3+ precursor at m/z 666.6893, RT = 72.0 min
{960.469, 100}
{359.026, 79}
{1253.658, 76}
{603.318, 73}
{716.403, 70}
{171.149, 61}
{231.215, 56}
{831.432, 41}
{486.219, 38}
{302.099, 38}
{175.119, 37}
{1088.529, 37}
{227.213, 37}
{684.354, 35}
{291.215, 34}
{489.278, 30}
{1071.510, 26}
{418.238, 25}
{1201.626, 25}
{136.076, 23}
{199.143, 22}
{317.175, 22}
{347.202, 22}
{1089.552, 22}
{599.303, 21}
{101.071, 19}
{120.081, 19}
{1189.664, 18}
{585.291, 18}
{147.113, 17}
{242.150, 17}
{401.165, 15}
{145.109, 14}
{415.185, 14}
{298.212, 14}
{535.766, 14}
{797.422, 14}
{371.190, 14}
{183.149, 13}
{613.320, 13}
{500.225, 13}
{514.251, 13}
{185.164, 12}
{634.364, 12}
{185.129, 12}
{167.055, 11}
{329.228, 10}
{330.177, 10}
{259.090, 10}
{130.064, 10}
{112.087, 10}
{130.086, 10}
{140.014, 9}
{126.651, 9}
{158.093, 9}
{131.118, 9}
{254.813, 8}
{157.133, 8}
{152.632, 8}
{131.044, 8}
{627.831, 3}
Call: VVDGEIALLQEDLNAATAR - 99%
PTMs: none
Chemical formula: C85H144N24O31
Mass error: +1.6 ppm
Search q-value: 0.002
Observed mass: 1997.046 Da
Fragment matches: y9+ = 960.469, y6+ = 603.318, y7+ = 716.403, a2+ = 171.149, y8+ = 831.432, internal-LQED = 486.219, internal-DGE = 302.099, y1+ = 175.119, y10+ = 1088.529, b7+ = 684.354, y5+ = 489.278, y10-NH3+ = 1071.510, y4+ = 418.238, y11+ = 1201.626, b2+ = 199.143, y3+ = 347.202, imm(Q) = 101.071, internal-LQ = 242.150, internal-VDGE = 401.165, internal-IAL = 298.212, y10-H2O++ = 535.766, b4+ = 371.190, b6+ = 613.320, internal-IA = 185.129, y3-NH3+ = 330.177, imm(R-NH3) = 112.087, y1-NH3+ = 158.093, internal-IA-CO = 157.133

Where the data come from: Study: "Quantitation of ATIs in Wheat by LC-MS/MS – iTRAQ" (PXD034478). Species in the dataset: Triticum aestivum and Triticum turgidum subsp. durum. Sample conditions: material: wholemeal flour (grain); extract: total extractable protein (50% 1-propanol, Tris-HCl, DTT), tryptic peptides; itraq mix: control cultivar (114, 116) and ATI-silenced line (115, 117). Digestion was done with trypsin. MS instrument: Q Exactive HF.